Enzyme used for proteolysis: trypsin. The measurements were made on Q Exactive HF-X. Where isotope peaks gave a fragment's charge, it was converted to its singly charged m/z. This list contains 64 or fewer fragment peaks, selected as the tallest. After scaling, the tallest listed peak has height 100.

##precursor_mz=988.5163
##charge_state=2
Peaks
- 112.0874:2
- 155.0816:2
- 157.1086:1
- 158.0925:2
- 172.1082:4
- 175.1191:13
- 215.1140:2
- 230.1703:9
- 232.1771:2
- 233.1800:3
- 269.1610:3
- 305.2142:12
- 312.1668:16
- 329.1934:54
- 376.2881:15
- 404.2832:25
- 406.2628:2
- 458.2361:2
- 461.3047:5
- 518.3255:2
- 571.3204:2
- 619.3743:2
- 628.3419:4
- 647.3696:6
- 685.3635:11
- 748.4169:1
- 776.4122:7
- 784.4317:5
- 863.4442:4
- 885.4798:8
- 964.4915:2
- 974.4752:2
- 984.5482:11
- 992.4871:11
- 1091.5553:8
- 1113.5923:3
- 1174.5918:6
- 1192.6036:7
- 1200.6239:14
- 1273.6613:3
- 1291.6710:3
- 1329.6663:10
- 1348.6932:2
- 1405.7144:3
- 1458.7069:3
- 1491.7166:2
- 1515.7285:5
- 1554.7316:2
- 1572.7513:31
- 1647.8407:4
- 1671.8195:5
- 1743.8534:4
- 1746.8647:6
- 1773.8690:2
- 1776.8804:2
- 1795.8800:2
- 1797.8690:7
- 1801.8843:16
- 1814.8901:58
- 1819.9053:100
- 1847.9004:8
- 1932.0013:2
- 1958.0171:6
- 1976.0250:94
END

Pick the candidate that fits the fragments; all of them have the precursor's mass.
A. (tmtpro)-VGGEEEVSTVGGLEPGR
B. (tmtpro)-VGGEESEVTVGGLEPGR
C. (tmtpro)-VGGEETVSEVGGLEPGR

B

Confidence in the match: almost certain
Ion assignments: {"imm. R-NH3": 112.0874, "PG internal": 155.0816, "y1-H2O+": 157.1086, "y1-NH3+": 158.0925, "y1+": 175.1191, "y2-NH3+": 215.1140, "cleaved tag": 305.2142, "y3-NH3+": 312.1668, "y3+": 329.1934, "a1+": 376.2881, "b1+": 404.2832, "y4+": 458.2361, "b2+": 461.3047, "b3+": 518.3255, "y5+": 571.3204, "a4+": 619.3743, "y6+": 628.3419, "b4+": 647.3696, "y7+": 685.3635, "a5+": 748.4169, "b5+": 776.4122, "y8+": 784.4317, "b6+": 863.4442, "y9+": 885.4798, "a7+": 964.4915, "b7-H2O+": 974.4752, "y10+": 984.5482, "b7+": 992.4871, "b8+": 1091.5553, "y11+": 1113.5923, "b9-H2O+": 1174.5918, "b9+": 1192.6036, "y12+": 1200.6239, "b10-H2O+": 1273.6613, "b10+": 1291.6710, "y13+": 1329.6663, "b11+": 1348.6932, "b12+": 1405.7144, "y14+": 1458.7069, "y15+": 1515.7285, "y16-H2O+": 1554.7316, "y16+": 1572.7513, "b14+": 1647.8407, "p+": 1976.0250}